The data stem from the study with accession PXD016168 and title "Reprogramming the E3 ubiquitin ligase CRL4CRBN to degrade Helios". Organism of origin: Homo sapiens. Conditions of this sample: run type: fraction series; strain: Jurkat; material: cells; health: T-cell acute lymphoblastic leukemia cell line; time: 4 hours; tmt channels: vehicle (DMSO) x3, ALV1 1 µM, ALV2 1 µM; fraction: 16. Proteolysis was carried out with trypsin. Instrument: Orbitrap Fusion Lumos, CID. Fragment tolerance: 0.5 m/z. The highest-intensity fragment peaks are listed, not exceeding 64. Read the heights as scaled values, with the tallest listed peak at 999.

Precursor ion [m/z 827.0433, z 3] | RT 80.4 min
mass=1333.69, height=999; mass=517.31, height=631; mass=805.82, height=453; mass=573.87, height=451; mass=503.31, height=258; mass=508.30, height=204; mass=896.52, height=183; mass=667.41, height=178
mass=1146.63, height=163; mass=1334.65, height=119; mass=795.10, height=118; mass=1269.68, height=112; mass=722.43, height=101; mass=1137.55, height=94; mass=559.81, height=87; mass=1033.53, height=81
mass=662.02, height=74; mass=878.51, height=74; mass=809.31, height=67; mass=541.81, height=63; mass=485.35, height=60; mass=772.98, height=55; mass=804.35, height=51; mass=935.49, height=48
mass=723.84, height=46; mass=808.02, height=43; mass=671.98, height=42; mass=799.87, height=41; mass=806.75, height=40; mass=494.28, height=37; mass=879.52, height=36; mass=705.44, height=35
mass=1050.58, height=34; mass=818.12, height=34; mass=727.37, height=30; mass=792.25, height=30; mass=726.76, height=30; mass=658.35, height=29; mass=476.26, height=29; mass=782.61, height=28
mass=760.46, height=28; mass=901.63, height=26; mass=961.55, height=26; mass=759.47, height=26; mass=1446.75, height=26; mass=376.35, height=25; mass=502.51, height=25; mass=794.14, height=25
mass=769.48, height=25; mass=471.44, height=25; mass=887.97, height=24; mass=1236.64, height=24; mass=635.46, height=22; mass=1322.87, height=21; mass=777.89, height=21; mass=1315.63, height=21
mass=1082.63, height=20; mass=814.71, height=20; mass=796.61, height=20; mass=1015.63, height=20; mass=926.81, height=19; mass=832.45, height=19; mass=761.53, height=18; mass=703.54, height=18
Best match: [+229.1629]-EM[+15.9949]TDSSHIPVSDMVM[+15.9949]YGYR [secure]
Calculated mass: 2478.1068 Da
Mass error: +0.5 ppm
Share of listed intensity explained: 65%
Bond coverage: 12 of 18
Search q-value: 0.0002
Order not fixed by the main ion series: E1-D4, Y16-R19
Explained peaks:
mass=1333.69, height=999 y11; mass=517.31, height=631 b7 2+; mass=805.82, height=453 unknown; mass=573.87, height=451 b8 2+; mass=503.31, height=258 unknown; mass=508.30, height=204 b7-H2O 2+; mass=896.52, height=183 b6; mass=667.41, height=178 y11 2+
mass=1146.63, height=163 b8; mass=1334.65, height=119 y11 iso1; mass=795.10, height=118 unknown; mass=1269.68, height=112 unknown; mass=722.43, height=101 b4; mass=1137.55, height=94 y9; mass=559.81, height=87 unknown; mass=1033.53, height=81 b7
mass=662.02, height=74 unknown; mass=878.51, height=74 b6-H2O; mass=809.31, height=67 b5; mass=541.81, height=63 unknown; mass=485.35, height=60 unknown; mass=772.98, height=55 b12 2+; mass=804.35, height=51 y6; mass=935.49, height=48 y7
mass=723.84, height=46 y12 2+; mass=808.02, height=43 unknown; mass=671.98, height=42 b10 2+; mass=799.87, height=41 unknown; mass=806.75, height=40 unknown; mass=494.28, height=37 unknown; mass=879.52, height=36 unknown; mass=705.44, height=35 y5
mass=1050.58, height=34 y8; mass=818.12, height=34 unknown; mass=727.37, height=30 unknown; mass=792.25, height=30 unknown; mass=726.76, height=30 unknown; mass=658.35, height=29 unknown; mass=476.26, height=29 unknown; mass=782.61, height=28 unknown
mass=760.46, height=28 unknown; mass=901.63, height=26 unknown; mass=961.55, height=26 b15 2+; mass=759.47, height=26 unknown; mass=1446.75, height=26 y12; mass=376.35, height=25 unknown; mass=502.51, height=25 unknown; mass=794.14, height=25 unknown
mass=769.48, height=25 unknown; mass=471.44, height=25 unknown; mass=887.97, height=24 b14 2+; mass=1236.64, height=24 y10; mass=635.46, height=22 unknown; mass=1322.87, height=21 unknown; mass=777.89, height=21 unknown; mass=1315.63, height=21 y11-H2O
mass=1082.63, height=20 unknown; mass=814.71, height=20 unknown; mass=796.61, height=20 unknown; mass=1015.63, height=20 unknown; mass=926.81, height=19 unknown; mass=832.45, height=19 unknown; mass=761.53, height=18 unknown; mass=703.54, height=18 unknown